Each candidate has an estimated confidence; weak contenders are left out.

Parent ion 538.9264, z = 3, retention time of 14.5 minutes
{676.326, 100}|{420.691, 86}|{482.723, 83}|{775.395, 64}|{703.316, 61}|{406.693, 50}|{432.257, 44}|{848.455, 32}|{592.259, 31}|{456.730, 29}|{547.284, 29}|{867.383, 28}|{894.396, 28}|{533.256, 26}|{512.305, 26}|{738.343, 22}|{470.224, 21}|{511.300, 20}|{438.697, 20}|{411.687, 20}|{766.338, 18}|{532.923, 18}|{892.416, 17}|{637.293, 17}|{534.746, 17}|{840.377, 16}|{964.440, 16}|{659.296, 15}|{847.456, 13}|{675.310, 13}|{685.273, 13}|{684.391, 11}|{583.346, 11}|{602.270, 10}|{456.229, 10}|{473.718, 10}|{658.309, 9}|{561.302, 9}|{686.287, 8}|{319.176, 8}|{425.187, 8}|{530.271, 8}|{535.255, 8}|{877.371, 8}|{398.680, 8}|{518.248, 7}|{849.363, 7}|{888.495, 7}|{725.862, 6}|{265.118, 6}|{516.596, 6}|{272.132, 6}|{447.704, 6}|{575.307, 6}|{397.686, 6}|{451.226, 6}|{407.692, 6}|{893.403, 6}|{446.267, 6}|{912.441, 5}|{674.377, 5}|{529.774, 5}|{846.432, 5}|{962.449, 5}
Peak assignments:
ion	m/z
b2	272.132
y3	319.176
b7-H2O++	411.687
b7++	420.691
y4	432.257
y8++	456.730
b8++	470.224
precursor-H2O+++	532.923
precursor-NH3+++	533.256
b9++	534.746
y5	547.284
b10++	592.259
b5	602.270
y6-NH3	659.296
y6	676.326
b6-NH3	686.287
b6	703.316
y7	775.395
b7	840.377
Shortlist:
  RDWSGTHVEDLGSR 99%
Modified residues: none
Chemical formula: C67H103N23O24
Monoisotopic mass: 1613.7546 Da
Precursor mass error: +1.7 ppm
Share of listed intensity explained: 50%
Cleavages seen: 8 of 13
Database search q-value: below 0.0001
From protein: FHA domain protein (MXAN_2464, Q1D9I9)
Residues: 186-199
Taxon: Myxococcus xanthus
Precursor neutral mass: 1613.757 Da
Order not fixed by the main ion series: R1-D2, W3-G5, G12-R14

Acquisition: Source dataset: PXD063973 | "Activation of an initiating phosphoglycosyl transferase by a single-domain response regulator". The sample was prepared from Myxococcus xanthus DK 1622. The study asks how the phosphorylated single-domain response regulator EpsW activates exopolysaccharide biosynthesis in Myxococcus xanthus. It compares whole-cell proteomes of an epsW deletion mutant and wild type, and uses MiniTurbo proximity labelling (mTurbo-EpsW versus an sfGFP-mTurbo control) in wild type, difE and difD difG mutant backgrounds to find EpsW interaction partners. Conditions of this sample: strain: DK1622 background; material: cells. The proteins underwent trypsin digestion. The peptide ions were fragmented by HCD; the mass spectrometer was Orbitrap Exploris 480.